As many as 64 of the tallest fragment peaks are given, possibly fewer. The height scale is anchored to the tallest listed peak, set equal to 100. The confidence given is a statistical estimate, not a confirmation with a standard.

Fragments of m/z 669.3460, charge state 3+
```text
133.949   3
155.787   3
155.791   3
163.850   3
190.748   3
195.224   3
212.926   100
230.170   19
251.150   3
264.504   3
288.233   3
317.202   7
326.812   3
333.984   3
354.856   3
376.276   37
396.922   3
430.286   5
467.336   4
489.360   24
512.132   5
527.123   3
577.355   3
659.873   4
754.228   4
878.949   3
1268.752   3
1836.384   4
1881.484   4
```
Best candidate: (+229.16)-SLFTDDDNNEHLK(+229.16) (90%)
Molecular formula: C81[13C]8H138N20[15N]2O30
Monoisotopic mass: 2005.0158 Da
Explained intensity: 35%
Cleavages seen: 5 of 12
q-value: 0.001
Residues the ladder does not order: T4-H11
Annotation:
230.170 intact tag
317.202 b1
376.276 y1
430.286 b2
489.360 y2
577.355 b3

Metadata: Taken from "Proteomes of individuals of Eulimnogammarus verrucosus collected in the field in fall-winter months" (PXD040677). Sample details: organism: Eulimnogammarus verrucosus; material: whole body; setting: lake littoral, field collected. The protein sample was treated with trypsin for digestion. Spectra from Q Exactive HF. Multiply charged fragments may be listed at their singly charged m/z, since the data were charge-deconvoluted.